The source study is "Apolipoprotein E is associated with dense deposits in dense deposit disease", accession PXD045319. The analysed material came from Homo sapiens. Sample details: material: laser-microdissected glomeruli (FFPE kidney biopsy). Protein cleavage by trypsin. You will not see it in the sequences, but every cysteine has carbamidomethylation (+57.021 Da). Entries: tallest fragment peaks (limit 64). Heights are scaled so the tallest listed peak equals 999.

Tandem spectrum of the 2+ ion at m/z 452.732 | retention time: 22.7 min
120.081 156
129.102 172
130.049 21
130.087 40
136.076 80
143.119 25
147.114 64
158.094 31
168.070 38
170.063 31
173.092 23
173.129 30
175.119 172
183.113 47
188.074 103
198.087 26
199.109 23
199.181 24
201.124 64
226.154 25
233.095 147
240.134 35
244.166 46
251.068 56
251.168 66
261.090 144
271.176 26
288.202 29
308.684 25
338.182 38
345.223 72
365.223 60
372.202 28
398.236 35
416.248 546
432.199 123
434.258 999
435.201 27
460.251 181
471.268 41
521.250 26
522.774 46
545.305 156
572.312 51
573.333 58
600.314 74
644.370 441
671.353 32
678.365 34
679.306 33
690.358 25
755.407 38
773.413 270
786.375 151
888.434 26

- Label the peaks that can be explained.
  y1 +R: 175.12
y2 +L: 288.20
y4 +EQ: 545.31
y5 +V: 644.37
y6 +E: 773.41
b2 +ME: 261.09
y1-17: 158.09
y2-17: 271.18
y6-18: 755.41
a2: 233.10

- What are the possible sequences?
  MEVEQLR (0.95)

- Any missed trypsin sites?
  Count: 0.

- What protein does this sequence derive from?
  Guanine nucleotide-binding protein G(I)/G(S)/G(O) subunit gamma-11 (GNG11, P61952), residues 17 to 23.